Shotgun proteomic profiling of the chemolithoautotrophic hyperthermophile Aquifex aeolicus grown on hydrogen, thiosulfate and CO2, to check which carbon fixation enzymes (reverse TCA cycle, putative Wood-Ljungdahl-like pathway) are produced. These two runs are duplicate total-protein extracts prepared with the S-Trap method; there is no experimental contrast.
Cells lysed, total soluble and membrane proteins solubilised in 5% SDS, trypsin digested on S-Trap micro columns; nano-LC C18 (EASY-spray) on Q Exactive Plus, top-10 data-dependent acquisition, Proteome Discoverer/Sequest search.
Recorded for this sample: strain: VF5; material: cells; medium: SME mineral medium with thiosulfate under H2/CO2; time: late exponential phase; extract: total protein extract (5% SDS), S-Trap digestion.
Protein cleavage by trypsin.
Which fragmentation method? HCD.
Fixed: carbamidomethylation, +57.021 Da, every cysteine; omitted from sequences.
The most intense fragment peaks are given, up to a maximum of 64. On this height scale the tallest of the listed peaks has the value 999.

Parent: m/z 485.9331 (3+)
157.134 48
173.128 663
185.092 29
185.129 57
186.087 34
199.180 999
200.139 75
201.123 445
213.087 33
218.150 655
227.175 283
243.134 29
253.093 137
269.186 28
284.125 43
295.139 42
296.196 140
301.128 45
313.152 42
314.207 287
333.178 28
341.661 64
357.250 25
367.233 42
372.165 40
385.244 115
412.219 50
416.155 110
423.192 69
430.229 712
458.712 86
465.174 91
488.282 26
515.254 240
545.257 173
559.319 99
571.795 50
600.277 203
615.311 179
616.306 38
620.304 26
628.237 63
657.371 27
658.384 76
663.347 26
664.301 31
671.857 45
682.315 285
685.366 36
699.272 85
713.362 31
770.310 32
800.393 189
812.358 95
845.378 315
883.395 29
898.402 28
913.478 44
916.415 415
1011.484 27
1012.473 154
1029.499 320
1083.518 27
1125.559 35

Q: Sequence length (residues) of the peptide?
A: 13 residues long.

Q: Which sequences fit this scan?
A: LLSILAYHDPDAK (prob. 99%)

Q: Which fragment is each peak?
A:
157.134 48 internal LA-28
173.128 663 ?
185.092 29 internal DP-28
185.129 57 internal LA
186.087 34 ?
199.180 999 a2
200.139 75 y2-18
201.123 445 y2-17
213.087 33 internal DP
218.150 655 y2
227.175 283 b2
243.134 29 ?
253.093 137 internal HD
269.186 28 ?
284.125 43 internal PDA
295.139 42 ?
296.196 140 b3-18
301.128 45 internal YH
313.152 42 ?
314.207 287 b3
333.178 28 y3
341.661 64 y6(2+)
357.250 25 ?
367.233 42 ?
372.165 40 internal AYH
385.244 115 internal SILA
412.219 50 y4-18
416.155 110 internal YHD
423.192 69 y7(2+)
430.229 712 y4
458.712 86 y8(2+)
465.174 91 internal HDPD
488.282 26 ?
515.254 240 y9(2+)
545.257 173 y5
559.319 99 ?
571.795 50 y10(2+)
600.277 203 ?
615.311 179 y11(2+)
616.306 38 ?
620.304 26 ?
628.237 63 ?
657.371 27 ?
658.384 76 ?
663.347 26 ?
664.301 31 y6-18
671.857 45 y12(2+)
682.315 285 y6
685.366 36 ?
699.272 85 ?
713.362 31 ?
770.310 32 ?
800.393 189 ?
812.358 95 ?
845.378 315 y7
883.395 29 ?
898.402 28 y8-18
913.478 44 ?
916.415 415 y8
1011.484 27 y9-18
1012.473 154 y9-17
1029.499 320 y9
1083.518 27 ?
1125.559 35 y10-17

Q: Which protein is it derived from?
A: Cytochrome oxidase d subunit I (cydA, O67370), residues 280 to 292.

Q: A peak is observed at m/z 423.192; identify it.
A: The peak at m/z 423.192 is y7(2+): the last 7 residues (YHDPDAK), charge 2+.

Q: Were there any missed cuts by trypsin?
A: No missed sites.